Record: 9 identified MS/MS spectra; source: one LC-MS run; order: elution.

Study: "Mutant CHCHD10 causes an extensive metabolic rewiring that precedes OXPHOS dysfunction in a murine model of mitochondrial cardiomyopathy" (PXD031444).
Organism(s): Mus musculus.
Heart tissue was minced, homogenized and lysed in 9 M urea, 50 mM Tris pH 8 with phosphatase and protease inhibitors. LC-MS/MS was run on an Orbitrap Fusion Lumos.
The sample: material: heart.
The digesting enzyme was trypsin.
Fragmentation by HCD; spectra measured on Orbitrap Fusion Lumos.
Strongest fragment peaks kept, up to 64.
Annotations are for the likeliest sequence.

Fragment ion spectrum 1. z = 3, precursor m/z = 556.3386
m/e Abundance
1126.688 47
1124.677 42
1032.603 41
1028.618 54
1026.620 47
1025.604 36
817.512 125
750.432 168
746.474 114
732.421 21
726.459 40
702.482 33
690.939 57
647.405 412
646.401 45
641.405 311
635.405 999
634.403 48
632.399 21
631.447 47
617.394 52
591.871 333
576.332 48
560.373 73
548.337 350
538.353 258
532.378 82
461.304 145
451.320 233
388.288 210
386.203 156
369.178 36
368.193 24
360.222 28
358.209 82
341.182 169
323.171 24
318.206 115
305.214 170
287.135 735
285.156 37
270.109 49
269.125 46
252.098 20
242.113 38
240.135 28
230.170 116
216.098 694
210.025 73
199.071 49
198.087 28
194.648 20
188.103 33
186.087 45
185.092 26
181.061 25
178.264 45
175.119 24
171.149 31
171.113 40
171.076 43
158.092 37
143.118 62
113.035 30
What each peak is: 451.320 (y1), 538.353 (y2), 635.405 (y3), 318.206 (y3^2), 750.432 (y4), 591.871 (y5^2), 641.405 (y6^2), 690.939 (y7^2), 726.459 (y8^2), 216.098 (b2), 287.135 (b3), 386.203 (b4), 1032.603 (b7), 617.394 (y3-H2O), 732.421 (y4-H2O), 632.399 (y6-H2O^2), 198.087 (b2-H2O), 199.071 (b2-NH3), 269.125 (b3-H2O), 270.109 (b3-NH3), 368.193 (b4-H2O), 369.178 (b4-NH3), 188.103 (a2), 358.209 (a4), 143.118 (AV-CO internal), 158.092 (NA-CO internal), 171.113 (AV internal), 185.092 (PS internal), 186.087 (NA internal), 285.156 (NAV internal), 532.378 (VK(tmtpro) internal), 548.337 (K(tmtpro)D internal), 631.447 (VVK(tmtpro) internal), 647.405 (VK(tmtpro)D internal), 702.482 (AVVK(tmtpro) internal), 746.474 (VVK(tmtpro)D internal), 305.214 (whole tag)
Proposed peptide: TNAVVK(tmtpro)DPSK(tmtpro)
Confidence: 99%

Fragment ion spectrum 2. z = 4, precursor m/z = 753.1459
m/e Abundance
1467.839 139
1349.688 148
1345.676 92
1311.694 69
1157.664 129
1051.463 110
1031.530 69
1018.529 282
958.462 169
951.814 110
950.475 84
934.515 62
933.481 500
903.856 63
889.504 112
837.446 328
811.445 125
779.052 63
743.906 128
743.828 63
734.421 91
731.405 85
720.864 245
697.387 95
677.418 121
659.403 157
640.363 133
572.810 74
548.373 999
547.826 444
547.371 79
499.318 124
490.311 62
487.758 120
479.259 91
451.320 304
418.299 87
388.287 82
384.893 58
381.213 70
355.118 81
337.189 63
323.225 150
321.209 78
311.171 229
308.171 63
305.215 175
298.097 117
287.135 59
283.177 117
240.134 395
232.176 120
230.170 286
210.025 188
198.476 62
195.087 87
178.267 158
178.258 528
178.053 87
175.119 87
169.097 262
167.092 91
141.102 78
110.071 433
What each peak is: 451.320 (y1), 548.373 (y2), 677.418 (y3), 837.446 (y4), 487.758 (y5^2), 1031.530 (y6), 572.810 (y7^2), 958.462 (y14^2), 490.311 (b3^2), 547.826 (b4^2), 640.363 (b6^2), 697.387 (b7^2), 811.445 (b9^2), 933.481 (b11^2), 1018.529 (b13^2), 659.403 (y3-H2O), 167.092 (GH-CO internal), 195.087 (GH internal), 298.097 (HC(cam) internal), 308.171 (LGH internal), 355.118 (GHC(cam) internal), 110.071 (immonium H), 305.215 (whole tag)
Proposed peptide: (tmtpro)-QK(tmtpro)NN(deam)GQNLDEDLGHC(cam)EPK(tmtpro)
Confidence: 98%

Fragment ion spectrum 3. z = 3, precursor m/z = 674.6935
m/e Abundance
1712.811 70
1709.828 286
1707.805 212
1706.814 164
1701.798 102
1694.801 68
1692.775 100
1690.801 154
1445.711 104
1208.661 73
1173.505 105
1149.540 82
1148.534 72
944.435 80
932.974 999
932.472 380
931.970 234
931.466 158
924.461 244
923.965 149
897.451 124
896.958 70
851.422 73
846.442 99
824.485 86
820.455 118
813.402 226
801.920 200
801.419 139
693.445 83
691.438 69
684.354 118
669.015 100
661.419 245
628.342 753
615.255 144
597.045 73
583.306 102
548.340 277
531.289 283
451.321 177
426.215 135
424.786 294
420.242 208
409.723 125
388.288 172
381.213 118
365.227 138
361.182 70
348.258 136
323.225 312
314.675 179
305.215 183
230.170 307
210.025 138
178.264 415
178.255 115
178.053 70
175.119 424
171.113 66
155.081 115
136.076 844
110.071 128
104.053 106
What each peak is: 175.119 (y1), 424.786 (y4^2), 801.419 (y10^2), 420.242 (b1), 583.306 (b2), 684.354 (b3), 813.402 (b4), 944.435 (b5), 1173.505 (b7), 104.053 (immonium M), 136.076 (immonium Y), 305.215 (whole tag), 801.920 (y10^2 M+1)
Proposed peptide: (tmtpro)-DYTEMNDLQK(tmtpro)R via the M+1 peak
Confidence: 99%

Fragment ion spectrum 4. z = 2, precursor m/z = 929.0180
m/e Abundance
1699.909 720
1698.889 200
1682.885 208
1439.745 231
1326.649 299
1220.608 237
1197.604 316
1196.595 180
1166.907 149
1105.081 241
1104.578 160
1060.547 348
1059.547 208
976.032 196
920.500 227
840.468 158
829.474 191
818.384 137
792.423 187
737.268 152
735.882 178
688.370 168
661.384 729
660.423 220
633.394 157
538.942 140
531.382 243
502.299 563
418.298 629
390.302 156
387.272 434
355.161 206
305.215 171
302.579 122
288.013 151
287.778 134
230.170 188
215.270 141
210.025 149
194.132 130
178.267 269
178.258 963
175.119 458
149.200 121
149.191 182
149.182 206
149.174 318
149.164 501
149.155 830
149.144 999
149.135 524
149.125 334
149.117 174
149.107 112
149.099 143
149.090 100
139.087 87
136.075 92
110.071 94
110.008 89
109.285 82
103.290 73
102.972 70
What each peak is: 175.119 (y1), 387.272 (y3), 502.299 (y4), 1059.547 (y10), 1196.595 (y11), 418.298 (b1), 531.382 (b2), 660.423 (b3), 390.302 (a1), 110.071 (immonium H), 305.215 (whole tag), 1060.547 (y10 M+1), 1197.604 (y11 M+1)
Proposed peptide: (tmtpro)-LIEHGVNTADDLVR via the M+1 peak
Confidence: 99%

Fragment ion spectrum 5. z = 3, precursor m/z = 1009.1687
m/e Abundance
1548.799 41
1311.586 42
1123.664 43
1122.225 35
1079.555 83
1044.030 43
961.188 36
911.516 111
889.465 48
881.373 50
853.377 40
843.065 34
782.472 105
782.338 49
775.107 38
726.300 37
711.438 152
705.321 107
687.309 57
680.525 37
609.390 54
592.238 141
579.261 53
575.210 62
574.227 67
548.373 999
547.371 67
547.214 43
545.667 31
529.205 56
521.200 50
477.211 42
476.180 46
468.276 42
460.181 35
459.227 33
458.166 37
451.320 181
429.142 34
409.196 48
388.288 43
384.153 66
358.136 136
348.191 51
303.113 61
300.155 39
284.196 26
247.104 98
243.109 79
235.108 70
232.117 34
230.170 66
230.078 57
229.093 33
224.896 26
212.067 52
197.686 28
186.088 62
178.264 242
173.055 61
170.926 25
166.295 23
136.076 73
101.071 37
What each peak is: 451.320 (y1), 548.373 (y2), 711.438 (y3), 782.472 (y4), 911.516 (y5), 1123.664 (y7), 889.465 (y14^2), 173.055 (b2), 230.078 (b3), 358.136 (b4), 521.200 (b5), 592.238 (b6), 705.321 (b7), 212.067 (b3-H2O), 574.227 (b6-H2O), 575.210 (b6-NH3), 687.309 (b7-H2O), 186.088 (GQ internal), 235.108 (YA internal), 243.109 (GGQ internal), 284.196 (ALV internal), 300.155 (VEA internal), 303.113 (AAC(cam) internal), 348.191 (YAL internal), 101.071 (immonium Q), 136.076 (immonium Y)
Proposed peptide: DGGQYALVAAC(cam)AAGGQGHAM(ox)IVEAYPK(tmtpro)
Confidence: 90%
Other possibilities: DGGQYALVAAC(cam)AAGGQGH(ox)AMIVEAYPK(tmtpro) - 10%
The doubt is over which residue is modified.

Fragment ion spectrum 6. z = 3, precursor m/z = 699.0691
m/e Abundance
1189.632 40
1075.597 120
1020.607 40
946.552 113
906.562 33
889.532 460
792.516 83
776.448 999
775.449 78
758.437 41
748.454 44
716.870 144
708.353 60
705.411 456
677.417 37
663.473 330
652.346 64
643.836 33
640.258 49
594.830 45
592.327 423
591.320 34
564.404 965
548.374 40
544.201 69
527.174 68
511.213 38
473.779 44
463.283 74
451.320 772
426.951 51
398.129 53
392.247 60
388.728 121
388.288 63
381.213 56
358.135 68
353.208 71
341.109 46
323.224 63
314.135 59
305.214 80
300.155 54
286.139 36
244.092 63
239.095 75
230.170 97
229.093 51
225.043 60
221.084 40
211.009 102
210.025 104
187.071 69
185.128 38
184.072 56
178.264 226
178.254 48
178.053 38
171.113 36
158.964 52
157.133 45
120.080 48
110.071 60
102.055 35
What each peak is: 451.320 (y1), 564.404 (y2), 663.473 (y3), 792.516 (y4), 906.562 (y5), 1020.607 (y6), 392.247 (b1), 463.283 (b2), 592.327 (b3), 705.411 (b4), 776.448 (b5), 889.532 (b6), 946.552 (b7), 1075.597 (b8), 1189.632 (b9), 594.830 (y8-H2O^2), 758.437 (b5-H2O), 677.417 (a4), 748.454 (a5), 157.133 (LA-CO internal), 171.113 (LG internal), 185.128 (LA internal), 187.071 (GE internal), 229.093 (NN internal), 244.092 (EN internal), 300.155 (LGE internal), 358.135 (ENN internal), 102.055 (immonium E), 305.214 (whole tag)
Proposed peptide: (tmtpro)-SAELALGENNEVLK(tmtpro)
Confidence: 99%

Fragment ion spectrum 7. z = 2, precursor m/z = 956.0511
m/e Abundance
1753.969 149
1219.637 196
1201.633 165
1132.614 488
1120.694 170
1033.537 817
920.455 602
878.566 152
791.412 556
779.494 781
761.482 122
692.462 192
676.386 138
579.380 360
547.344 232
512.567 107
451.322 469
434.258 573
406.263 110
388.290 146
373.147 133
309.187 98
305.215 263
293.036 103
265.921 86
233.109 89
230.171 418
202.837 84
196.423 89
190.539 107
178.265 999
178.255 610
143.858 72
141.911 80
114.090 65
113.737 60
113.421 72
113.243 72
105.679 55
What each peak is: 451.322 (y1), 579.380 (y2), 692.462 (y3), 779.494 (y4), 878.566 (y5), 1120.694 (y7), 434.258 (b1), 547.344 (b2), 676.386 (b3), 791.412 (b4), 920.455 (b5), 1033.537 (b6), 1132.614 (b7), 1219.637 (b8), 761.482 (y4-H2O), 1201.633 (b8-H2O), 406.263 (a1), 305.215 (whole tag)
Proposed peptide: (tmtpro)-Q(deam)LEDELVSLQK(tmtpro)
Confidence: 99%

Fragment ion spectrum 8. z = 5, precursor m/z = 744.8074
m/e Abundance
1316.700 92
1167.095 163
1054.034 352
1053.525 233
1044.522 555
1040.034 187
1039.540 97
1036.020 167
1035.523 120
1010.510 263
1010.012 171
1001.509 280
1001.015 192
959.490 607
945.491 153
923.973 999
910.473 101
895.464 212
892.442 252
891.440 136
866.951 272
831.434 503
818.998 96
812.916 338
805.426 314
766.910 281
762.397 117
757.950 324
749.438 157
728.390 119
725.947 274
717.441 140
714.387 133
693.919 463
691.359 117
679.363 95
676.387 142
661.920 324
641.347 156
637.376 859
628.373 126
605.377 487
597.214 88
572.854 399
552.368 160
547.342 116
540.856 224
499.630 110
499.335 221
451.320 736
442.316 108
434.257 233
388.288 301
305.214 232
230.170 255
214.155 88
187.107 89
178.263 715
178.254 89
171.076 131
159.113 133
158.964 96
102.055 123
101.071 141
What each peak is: 451.320 (y1), 442.316 (y2^2), 499.335 (y3^2), 572.854 (y4^2), 637.376 (y5^2), 693.919 (y6^2), 757.950 (y7^2), 434.257 (b1), 547.342 (b2), 676.387 (b3), 805.426 (b4), 766.910 (b10^2), 831.434 (b11^2), 866.951 (b12^2), 895.464 (b13^2), 923.973 (b14^2), 959.490 (b15^2), 1010.012 (b16^2), 1053.525 (b17^2), 1167.095 (b19^2), 540.856 (y4-CH4SO^2), 605.377 (y5-CH4SO^2), 628.373 (y5-H2O^2), 661.920 (y6-CH4SO^2), 725.947 (y7-CH4SO^2), 749.438 (y7-NH3^2), 1001.015 (b16-H2O^2), 1001.509 (b16-NH3^2), 1044.522 (b17-H2O^2), 159.113 (SV-CO internal), 187.107 (SV internal), 101.071 (immonium Q), 102.055 (immonium E), 305.214 (whole tag), 1010.510 (b16^2 M+1), 1054.034 (b17^2 M+1)
Proposed peptide: (tmtpro)-ELEEISERLEEAGGATSVQIEM(ox)NK(tmtpro)K(tmtpro) via the M+1 peak
Confidence: 99%

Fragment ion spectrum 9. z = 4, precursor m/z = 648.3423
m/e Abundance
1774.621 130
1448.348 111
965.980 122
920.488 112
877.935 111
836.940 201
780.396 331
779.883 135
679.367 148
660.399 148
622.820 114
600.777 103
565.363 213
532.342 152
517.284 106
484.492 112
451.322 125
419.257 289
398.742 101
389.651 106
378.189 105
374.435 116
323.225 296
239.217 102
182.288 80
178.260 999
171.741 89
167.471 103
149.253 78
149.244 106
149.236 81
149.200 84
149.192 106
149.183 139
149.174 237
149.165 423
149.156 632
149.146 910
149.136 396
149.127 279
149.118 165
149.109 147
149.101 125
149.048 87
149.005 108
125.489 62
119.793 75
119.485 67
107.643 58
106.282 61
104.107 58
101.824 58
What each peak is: 451.322 (y1), 565.363 (y3), 622.820 (y9^2), 679.367 (y10^2), 780.396 (y12^2), 836.940 (y13^2), 965.980 (y15^2), 419.257 (b1), 532.342 (b2), 660.399 (b3)
Proposed peptide: (tmtpro)-NLQEEISDLTEQLGEGGK(tmtpro) and a sodium ion in place of a proton (+21.982 Da), position not fixed by the fragments
Confidence: 90%